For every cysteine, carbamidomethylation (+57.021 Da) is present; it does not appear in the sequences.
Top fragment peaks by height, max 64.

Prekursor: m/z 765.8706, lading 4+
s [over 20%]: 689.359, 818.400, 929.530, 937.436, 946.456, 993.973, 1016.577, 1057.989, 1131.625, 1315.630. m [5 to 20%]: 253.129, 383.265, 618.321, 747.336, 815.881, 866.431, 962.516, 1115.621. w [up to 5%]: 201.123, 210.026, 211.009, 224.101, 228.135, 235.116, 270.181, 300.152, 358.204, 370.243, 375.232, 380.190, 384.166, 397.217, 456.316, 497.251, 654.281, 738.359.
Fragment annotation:
y3 375.23
y5 618.32
y6 689.36
y7 818.40
y8 946.46
b6 654.28
b8 866.43
b15++ 815.88
b17++ 937.44
b18++ 993.97
b19++ 1057.99
y3-NH3 358.20
internal LS 201.12
internal NL 228.14
internal AID 300.15
Likeliest peptide: SNLSHDLVQEAIDHAQDLQQEANELSR [90%]
Elemental formula: C126H202N40O49 | Mass error: -0.4 ppm | Share of listed intensity explained: 56% | Backbone bonds with an ion: 10 of 26 | Protein match: Laminin subunit alpha-4 (LAMA4, Q16363) | Species: Homo sapiens | Precursor neutral mass: 3059.453 Da | Order not fixed by the main ion series: S1-D6, L7-V8, Q9-A15, Q16-D17, N23-E24, L25-R27

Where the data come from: Sample origin: Homo sapiens. Conditions of this sample: clinical group: ovarian cancer metastasis; extract: ECM enrichment, urea solubilization, trypsin digest. Protease used: trypsin. The mass spectrometer used for acquisition was Q Exactive.